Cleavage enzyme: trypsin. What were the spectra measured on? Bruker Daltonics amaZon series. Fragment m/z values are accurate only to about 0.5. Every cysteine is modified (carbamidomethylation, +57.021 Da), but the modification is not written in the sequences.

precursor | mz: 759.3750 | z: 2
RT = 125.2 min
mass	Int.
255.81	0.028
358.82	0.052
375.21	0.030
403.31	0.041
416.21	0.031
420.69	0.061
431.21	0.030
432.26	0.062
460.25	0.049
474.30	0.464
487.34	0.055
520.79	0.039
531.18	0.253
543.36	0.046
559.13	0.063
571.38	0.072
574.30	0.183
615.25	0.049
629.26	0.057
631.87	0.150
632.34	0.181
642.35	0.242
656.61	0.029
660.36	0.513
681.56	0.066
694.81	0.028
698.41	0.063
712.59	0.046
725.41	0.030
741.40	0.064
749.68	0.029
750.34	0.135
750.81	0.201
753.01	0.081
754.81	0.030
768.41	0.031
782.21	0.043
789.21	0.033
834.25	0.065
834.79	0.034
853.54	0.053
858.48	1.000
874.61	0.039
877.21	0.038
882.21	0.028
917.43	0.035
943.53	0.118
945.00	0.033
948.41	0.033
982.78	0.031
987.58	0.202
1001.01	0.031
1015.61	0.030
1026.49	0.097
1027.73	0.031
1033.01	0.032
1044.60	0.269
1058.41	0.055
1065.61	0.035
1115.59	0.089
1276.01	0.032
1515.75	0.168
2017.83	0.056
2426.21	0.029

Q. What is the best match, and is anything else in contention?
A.
  VGVFGAEPWTPAMR, secure

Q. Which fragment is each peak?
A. y4 = 474.30, y7 = 858.48, y8 = 987.58, y10 = 1115.59, y11++ = 631.87, y12++ = 681.56, b4 = 403.31, b5 = 460.25, b6 = 531.18, b7 = 660.36, b9 = 943.53, b10 = 1044.60, y9-H2O++ = 520.79, b7-H2O = 642.35, b10-H2O = 1026.49, a4 = 375.21, a5 = 432.26, precursor-H2O++ = 750.34

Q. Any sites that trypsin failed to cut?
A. No, none.

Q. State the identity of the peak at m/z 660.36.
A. You are looking at b7 at m/z 660.36, which corresponds to the first 7 residues (VGVFGAE), charge 1+.

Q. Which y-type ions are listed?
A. y4, y7, y8, y10, y11 and y12.

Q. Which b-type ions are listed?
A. b4, b5, b6, b7, b9 and b10.